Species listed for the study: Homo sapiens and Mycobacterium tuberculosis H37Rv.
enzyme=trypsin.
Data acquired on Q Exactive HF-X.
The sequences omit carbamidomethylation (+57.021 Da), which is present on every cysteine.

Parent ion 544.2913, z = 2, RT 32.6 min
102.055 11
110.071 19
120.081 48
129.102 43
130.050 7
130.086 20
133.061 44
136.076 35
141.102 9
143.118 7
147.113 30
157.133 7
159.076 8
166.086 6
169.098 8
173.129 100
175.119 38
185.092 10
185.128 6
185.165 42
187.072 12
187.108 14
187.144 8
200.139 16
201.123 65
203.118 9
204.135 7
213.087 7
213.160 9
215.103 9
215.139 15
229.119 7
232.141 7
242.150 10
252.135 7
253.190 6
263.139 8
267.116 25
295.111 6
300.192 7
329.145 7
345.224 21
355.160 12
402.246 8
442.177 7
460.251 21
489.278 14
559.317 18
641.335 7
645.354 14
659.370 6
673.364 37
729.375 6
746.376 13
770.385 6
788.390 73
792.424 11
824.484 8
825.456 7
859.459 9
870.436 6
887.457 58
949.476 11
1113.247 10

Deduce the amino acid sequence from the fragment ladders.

The 2+ precursor ion, m/z 544.2913, has neutral mass 1086.568 Da.

Start at 19.018 (water plus a proton) and follow the y series from the C-terminus:
y1 175.119: +156.101 = R
y3 345.224: +170.105 = a gap consistent with A + V, or G + L/I
y4 460.251: +115.027 = D
y5 559.317: +99.066 = V
y6 673.364: +114.047 = N
y7 788.390: +115.026 = D
y8 887.457: +99.067 = V
Last y -> MH+ (whole peptide): 200.12 = a gap consistent with L/I + S, or T + V

b ladder from the N-terminus, baseline proton = 1.007:
b2 201.123: +200.116 = a gap consistent with L/I + S, or T + V
b3 300.192: +99.069 = V

So far the sequence reads [gap 200.116]VDNVD[gap 170.105]R, with masses in place of the unread parts.

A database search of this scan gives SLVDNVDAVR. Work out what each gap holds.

- SL: calculated 200.116, observed 200.116
- AV: calculated 170.106, observed 170.105
Calculated mass 1086.567 Da; observed 1086.568 Da.

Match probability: 0.99
Fragment matches:
| m/z | ion |
|---|---|
| 173.13 | a2 |
| 175.12 | y1 |
| 201.12 | b2 |
| 300.19 | b3 |
| 329.15 | internal VDN |
| 345.22 | y3 |
| 460.25 | y4 |
| 559.32 | y5 |
| 673.36 | y6 |
| 770.39 | y7-H2O |
| 788.39 | y7 |
| 870.44 | y8-NH3 |
| 887.46 | y8 |